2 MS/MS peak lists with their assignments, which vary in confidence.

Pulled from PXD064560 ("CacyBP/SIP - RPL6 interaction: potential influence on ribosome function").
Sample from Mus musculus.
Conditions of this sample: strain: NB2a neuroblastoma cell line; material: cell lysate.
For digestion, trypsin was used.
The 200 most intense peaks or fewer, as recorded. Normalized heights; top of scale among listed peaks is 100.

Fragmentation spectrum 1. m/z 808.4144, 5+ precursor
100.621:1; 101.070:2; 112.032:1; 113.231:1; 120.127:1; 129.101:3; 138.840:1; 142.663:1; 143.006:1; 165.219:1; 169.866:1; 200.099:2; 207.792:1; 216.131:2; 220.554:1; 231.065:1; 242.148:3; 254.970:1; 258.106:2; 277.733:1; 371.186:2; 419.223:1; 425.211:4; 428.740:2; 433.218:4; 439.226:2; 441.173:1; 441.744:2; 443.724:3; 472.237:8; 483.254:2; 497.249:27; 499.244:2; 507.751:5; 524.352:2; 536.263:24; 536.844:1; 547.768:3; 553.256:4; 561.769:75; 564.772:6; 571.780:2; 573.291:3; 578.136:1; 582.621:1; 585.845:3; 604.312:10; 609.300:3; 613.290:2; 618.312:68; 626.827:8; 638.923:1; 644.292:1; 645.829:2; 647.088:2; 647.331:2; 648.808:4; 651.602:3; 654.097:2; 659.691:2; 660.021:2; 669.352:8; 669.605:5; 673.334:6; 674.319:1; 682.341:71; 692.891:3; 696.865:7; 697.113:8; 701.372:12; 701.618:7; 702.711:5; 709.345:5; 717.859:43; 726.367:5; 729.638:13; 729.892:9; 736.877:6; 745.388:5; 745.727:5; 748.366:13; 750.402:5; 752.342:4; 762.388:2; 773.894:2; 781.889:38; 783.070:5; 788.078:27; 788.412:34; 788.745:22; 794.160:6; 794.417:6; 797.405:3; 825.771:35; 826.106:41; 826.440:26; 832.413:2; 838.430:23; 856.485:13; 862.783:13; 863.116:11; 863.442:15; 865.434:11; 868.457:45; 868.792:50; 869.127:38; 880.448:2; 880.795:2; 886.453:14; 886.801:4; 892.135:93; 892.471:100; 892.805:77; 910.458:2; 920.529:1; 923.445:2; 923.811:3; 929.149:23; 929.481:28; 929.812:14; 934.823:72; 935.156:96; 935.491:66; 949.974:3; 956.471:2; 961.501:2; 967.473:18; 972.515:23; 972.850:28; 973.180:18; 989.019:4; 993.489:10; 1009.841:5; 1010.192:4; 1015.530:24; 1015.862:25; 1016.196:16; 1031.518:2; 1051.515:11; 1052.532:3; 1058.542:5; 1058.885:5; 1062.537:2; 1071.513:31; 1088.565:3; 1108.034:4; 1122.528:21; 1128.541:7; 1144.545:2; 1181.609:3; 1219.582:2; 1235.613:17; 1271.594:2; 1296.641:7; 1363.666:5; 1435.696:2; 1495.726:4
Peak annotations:
- 856.49: y8
- 428.74: y8(2+)
- 585.85: y11(2+)
- 692.89: y13(2+)
- 750.40: y14(2+)
- 659.69: y18(3+)
- 745.39: y20(3+)
- 1181.61: y21(2+)
- 788.08: y21(3+)
- 825.77: y22(3+)
- 868.46: y23(3+)
- 892.14: y24(3+)
- 934.82: y25(3+)
- 972.52: y26(3+)
- 1015.53: y27(3+)
- 752.34: b6
- 865.43: b7
- 433.22: b7(2+)
- 993.49: b8
- 497.25: b8(2+)
- 1122.53: b9
- 561.77: b9(2+)
- 1235.61: b10
- 618.31: b10(2+)
- 1363.67: b11
- 682.34: b11(2+)
- 717.86: b12(2+)
- 781.89: b13(2+)
- 838.43: b14(2+)
- 956.47: b24(3+)
- 553.26: b9-NH3(2+)
- 609.30: b10-H2O(2+)
- 673.33: b11-H2O(2+)
- 709.35: b12-NH3(2+)
- 200.10: internal QA
- 216.13: internal SK
- 242.15: internal IQ
- 258.11: internal QE
- 371.19: internal EIQ
- 499.24: internal QELQ
- 101.07: imm. Q
- 660.02: y18(3+) M+1
- 745.73: y20(3+) M+1
- 788.41: y21(3+) M+1
- 788.75: y21(3+) M+2
- 826.11: y22(3+) M+1
- 826.44: y22(3+) M+2
- 868.79: y23(3+) M+1
- 869.13: y23(3+) M+2
- 892.47: y24(3+) M+1
- 892.81: y24(3+) M+2
- 935.16: y25(3+) M+1
- 935.49: y25(3+) M+2
- 972.85: y26(3+) M+1
- 973.18: y26(3+) M+2
- 1015.86: y27(3+) M+1
- 1016.20: y27(3+) M+2
Peptide candidates:
1. KLHDEEIQELQAQIQEQHVQIDVDVSKPDLTAALR at M+1 (75%)
2. KLHDEEIQELQAQIQ[Deamidated]EQHVQIDVDVSKPDLTAALR (10%)
A deamidated peptide is hard to tell from a heavier isotope of the unmodified one.

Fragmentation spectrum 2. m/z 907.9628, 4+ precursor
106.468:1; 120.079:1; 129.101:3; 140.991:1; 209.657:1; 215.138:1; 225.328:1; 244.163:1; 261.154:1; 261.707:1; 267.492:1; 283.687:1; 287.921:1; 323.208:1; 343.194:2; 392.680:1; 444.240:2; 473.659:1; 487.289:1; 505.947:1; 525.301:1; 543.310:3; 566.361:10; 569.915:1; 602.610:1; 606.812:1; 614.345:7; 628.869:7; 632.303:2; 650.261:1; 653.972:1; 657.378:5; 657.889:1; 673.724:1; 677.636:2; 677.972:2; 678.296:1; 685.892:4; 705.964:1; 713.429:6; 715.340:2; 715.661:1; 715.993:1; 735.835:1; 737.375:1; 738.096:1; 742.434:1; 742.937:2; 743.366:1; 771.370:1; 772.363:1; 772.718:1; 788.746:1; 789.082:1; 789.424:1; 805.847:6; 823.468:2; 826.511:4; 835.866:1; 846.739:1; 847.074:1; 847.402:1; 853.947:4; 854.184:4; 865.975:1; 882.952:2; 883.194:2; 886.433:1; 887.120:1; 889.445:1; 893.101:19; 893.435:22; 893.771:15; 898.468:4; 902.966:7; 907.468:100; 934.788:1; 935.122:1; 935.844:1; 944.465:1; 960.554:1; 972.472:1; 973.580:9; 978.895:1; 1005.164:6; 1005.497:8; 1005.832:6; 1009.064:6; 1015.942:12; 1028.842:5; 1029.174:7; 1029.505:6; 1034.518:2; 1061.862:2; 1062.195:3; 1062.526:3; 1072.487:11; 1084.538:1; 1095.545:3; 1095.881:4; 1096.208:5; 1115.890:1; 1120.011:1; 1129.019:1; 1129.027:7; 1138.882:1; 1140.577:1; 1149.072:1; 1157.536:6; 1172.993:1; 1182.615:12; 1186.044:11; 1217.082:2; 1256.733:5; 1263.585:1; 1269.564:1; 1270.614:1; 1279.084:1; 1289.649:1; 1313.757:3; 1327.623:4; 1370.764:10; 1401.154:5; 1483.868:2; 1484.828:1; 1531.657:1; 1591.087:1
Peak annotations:
- 244.16: y2
- 566.36: y5
- 283.69: y5(2+)
- 713.43: y6
- 826.51: y7
- 973.58: y8
- 487.29: y8(2+)
- 1256.73: y11
- 628.87: y11(2+)
- 1313.76: y12
- 657.38: y12(2+)
- 1370.76: y13
- 685.89: y13(2+)
- 1483.87: y14
- 742.43: y14(2+)
- 960.55: y18(2+)
- 1009.06: y19(2+)
- 1182.62: y22(2+)
- 788.75: y22(3+)
- 1005.16: y28(3+)
- 1028.84: y29(3+)
- 1061.86: y30(3+)
- 1095.55: y31(3+)
- 343.19: b3
- 444.24: b4
- 543.31: b5
- 614.35: b6
- 1263.59: b12
- 632.30: b12(2+)
- 805.85: b15(2+)
- 569.92: b16(3+)
- 1015.94: b19(2+)
- 677.64: b19(3+)
- 1072.49: b20(2+)
- 715.34: b20(3+)
- 1129.03: b21(2+)
- 1157.54: b22(2+)
- 1186.04: b23(2+)
- 1327.62: b26(2+)
- 1401.15: b27(2+)
- 129.10: y1-H2O
- 525.30: b5-H2O
- 1120.01: b21-H2O(2+)
- 1269.56: b25-NH3(2+)
- 902.97: p-H2O(4+)
- 650.26: internal PSTC[Methylthio]SK
- 120.08: imm. F
- 677.97: b19(3+) M+1
- 742.94: y14(2+) M+1
- 789.08: y22(3+) M+1
- 1005.50: y28(3+) M+1
- 1005.83: y28(3+) M+2
- 1029.17: y29(3+) M+1
- 1029.51: y29(3+) M+2
- 1062.20: y30(3+) M+1
- 1062.53: y30(3+) M+2
- 1095.88: y31(3+) M+1
- 1096.21: y31(3+) M+2
Peptide candidates:
1. VDKTVAPSTC[Methylthio]SKPTC[Methylthio]PPPELLGGPSVFIFPPKPK at M+2 (99%)